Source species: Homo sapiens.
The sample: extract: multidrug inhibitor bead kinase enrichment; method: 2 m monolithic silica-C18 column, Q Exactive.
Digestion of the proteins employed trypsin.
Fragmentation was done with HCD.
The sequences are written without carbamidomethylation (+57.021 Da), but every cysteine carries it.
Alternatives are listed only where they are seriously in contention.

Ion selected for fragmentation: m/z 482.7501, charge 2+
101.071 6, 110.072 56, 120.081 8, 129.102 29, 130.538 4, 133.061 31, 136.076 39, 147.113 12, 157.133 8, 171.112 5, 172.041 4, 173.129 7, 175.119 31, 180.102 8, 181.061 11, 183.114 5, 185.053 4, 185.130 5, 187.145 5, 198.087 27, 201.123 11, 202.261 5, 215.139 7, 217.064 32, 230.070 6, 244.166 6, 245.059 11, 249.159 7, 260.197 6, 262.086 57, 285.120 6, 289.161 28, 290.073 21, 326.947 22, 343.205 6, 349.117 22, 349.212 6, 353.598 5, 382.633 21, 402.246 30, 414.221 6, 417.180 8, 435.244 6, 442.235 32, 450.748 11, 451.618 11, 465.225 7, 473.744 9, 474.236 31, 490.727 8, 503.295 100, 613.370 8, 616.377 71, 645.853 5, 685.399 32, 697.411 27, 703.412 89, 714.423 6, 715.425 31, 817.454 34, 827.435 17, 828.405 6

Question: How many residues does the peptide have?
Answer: It has 8 residues.

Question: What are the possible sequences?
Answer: M[Oxidation]NSLTLNR
Posterior probability: 99%

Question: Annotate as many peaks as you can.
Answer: int(SL-CO) (173.129), y(1) (175.119), int(SL-H2O) (183.114), int(LT-CO) (187.145), b(2)-CH4SO (198.087), int(SL) (201.123), int(LT) (215.139), b(2)-NH3 (245.059), b(2) (262.086), b(3)-CH4SO (285.120), y(2) (289.161), y(6)-H2O++ (343.205), b(3) (349.117), y(3) (402.246), p-CH4SO++ (450.748), p-H2O++ (473.744), p-NH3++ (474.236), y(4) (503.295), y(5) (616.377), y(6)-H2O (685.399), y(6) (703.412), y(7) (817.454)

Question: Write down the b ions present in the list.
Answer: b2 and b3.

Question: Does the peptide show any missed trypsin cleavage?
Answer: None present.

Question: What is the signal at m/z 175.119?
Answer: The peak at m/z 175.119 is the ion y(1), which here means the last residue (R), charge 1+.